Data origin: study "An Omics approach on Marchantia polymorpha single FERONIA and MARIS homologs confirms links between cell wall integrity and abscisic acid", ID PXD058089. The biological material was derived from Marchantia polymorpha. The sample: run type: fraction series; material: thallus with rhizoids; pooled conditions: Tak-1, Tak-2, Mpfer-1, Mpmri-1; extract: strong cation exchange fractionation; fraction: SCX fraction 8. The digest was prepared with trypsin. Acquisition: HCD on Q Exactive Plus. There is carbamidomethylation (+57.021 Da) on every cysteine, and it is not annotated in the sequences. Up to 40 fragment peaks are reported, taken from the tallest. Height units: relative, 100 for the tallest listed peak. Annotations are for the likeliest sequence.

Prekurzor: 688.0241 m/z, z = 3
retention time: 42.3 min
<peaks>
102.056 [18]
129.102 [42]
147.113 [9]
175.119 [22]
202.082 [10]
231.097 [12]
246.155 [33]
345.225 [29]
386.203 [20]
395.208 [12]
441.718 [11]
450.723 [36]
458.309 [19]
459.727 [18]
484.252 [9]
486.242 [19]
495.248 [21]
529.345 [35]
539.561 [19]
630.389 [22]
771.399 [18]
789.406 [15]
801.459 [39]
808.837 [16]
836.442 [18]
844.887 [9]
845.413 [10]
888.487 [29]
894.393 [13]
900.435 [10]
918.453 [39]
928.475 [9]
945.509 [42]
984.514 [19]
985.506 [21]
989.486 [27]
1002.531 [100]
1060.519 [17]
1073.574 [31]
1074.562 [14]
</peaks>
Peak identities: y1 +R (175.119), y2 +A (246.155), y3 +V (345.225), y4 +L (458.309), y5 +A (529.345), y6 +T (630.389), y8 +NG (801.459), y9 +S (888.487), y10 +G (945.509), y11 +G (1002.531), y12 +A (1073.574), b9 (789.406), b9^2 (395.208), b10 +E (918.453), b10^2 (459.727), b11 +A (989.486), b11^2 (495.248), b12 +A (1060.519), y10-NH3 (928.475), y11-H2O (984.514), y11-NH3 (985.506), b9-H2O (771.399), b9-H2O^2 (386.203), b10-H2O (900.435), b10-H2O^2 (450.723), b11-H2O^2 (486.242), int SN (202.082), int TE (231.097), E immonium (102.056)
Potential peptides: {"KSAGSGTVTEAAGGSNGTALVAR": "confident"}
Molecular formula: C83H144N28O33 | Theoretical neutral mass: 2061.0451 Da | Intensity explained: 81% | Bonds covered: 13 of 22 | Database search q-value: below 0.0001 | Species: Marchantia polymorpha | Observed mass: 2061.050 Da